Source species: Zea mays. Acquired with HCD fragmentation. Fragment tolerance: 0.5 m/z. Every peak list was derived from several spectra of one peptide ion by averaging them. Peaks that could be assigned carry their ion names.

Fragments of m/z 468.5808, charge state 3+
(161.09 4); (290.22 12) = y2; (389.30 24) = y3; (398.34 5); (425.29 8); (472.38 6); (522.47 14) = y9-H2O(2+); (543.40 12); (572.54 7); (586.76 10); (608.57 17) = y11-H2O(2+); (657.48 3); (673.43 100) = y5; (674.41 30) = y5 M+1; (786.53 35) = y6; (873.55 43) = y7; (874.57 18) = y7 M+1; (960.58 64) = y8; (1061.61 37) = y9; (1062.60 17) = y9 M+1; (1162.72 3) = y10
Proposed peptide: AVATTSSLHFVDR (confidence 0.99)
Modified residues: none; Chemical formula: C61H98N18O20; Theoretical neutral mass: 1402.7205 Da; Matched intensity: 88%; Order taken from the database: A1-A3, H9-F10, D12-R13